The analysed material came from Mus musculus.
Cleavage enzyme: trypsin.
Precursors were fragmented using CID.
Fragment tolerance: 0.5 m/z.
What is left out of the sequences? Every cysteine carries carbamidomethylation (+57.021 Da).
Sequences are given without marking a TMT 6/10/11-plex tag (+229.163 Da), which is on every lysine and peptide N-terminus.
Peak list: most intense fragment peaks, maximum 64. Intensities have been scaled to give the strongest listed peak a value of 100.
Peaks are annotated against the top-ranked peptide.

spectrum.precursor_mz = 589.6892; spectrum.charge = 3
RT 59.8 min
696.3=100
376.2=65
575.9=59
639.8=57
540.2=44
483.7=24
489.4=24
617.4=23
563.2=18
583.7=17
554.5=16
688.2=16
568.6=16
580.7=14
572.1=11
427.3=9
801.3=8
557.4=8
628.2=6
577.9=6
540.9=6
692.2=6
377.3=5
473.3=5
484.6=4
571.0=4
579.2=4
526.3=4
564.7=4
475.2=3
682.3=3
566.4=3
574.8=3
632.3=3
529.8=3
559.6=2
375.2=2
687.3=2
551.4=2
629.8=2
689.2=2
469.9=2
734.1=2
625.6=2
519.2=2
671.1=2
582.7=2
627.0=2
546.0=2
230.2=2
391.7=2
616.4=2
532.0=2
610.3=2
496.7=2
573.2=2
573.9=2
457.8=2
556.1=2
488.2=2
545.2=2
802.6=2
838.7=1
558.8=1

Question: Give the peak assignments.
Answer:
| m/z | ion |
|---|---|
| 376.2 | y1+ |
| 489.4 | y2+ |
| 617.4 | y3+ |
| 688.2 | y4+ |
| 801.3 | y5+ |
| 572.1 | y9++ |
| 427.3 | b7++ |
| 483.7 | b8++ |
| 540.2 | b9++ |
| 575.9 | b10++ |
| 639.8 | b11++ |
| 696.3 | b12++ |
| 563.2 | y9-H2O++ |
| 583.7 | precursor-H2O+++ |
| 377.3 | y1+ 13C |
| 689.2 | y4+ 13C |

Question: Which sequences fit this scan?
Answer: DAAHSAALLAQLK [secure]

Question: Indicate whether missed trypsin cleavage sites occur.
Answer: There are none.

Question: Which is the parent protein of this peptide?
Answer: Kelch repeat and BTB (POZ) domain containing 7 (Kbtbd7, G5E8C2), residues 42 to 54 (shared; other genes: 1).

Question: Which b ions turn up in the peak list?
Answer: b7, b8, b9, b10, b11 and b12.

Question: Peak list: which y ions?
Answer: y1, y2, y3, y4, y5 and y9.